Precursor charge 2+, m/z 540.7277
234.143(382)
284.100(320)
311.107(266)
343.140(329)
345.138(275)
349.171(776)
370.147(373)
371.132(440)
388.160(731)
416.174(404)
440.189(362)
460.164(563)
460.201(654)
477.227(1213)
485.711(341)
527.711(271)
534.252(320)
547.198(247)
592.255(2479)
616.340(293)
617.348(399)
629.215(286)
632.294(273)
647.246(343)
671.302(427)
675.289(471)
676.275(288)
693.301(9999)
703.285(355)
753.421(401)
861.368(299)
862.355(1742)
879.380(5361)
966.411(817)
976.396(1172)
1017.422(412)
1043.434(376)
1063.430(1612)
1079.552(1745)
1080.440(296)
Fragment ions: {"234.143": "y2 +SK", "349.171": "y3 +D", "477.227": "y4 +Q", "592.255": "y5 +D", "693.301": "y6 +T", "879.380": "y7 +W", "440.189": "y7(2+)", "966.411": "y8 +S", "388.160": "b3 +NSW", "460.201": "y4-NH3", "675.289": "y6-H2O", "676.275": "y6-NH3", "861.368": "y7-H2O", "862.355": "y7-NH3", "370.147": "b3-H2O", "371.132": "b3-NH3", "345.138": "internal-TDQ", "460.164": "internal-TDQD"}
Putative peptide: NSWTDQDSK, probability 90%
Modifications: none; Molecular formula: C44H65N13O19; Monoisotopic mass: 1079.4520 Da; Precursor mass error: -10.3 ppm; Explained intensity: 71%; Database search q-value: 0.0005; Measured neutral mass: 1079.441 Da; Residues the ladder does not order: S8-K9

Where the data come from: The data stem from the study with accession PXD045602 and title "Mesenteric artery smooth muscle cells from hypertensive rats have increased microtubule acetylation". The analysed material came from Rattus norvegicus. Experimental condition: material: mesenteric artery; extract: anti-acetylated tubulin immunoprecipitation, trypsin and Glu-C digest. The sample was digested using trypsin. Data acquired on timsTOF Pro. Multiply charged fragments may be listed at their singly charged m/z, since the data were charge-deconvoluted.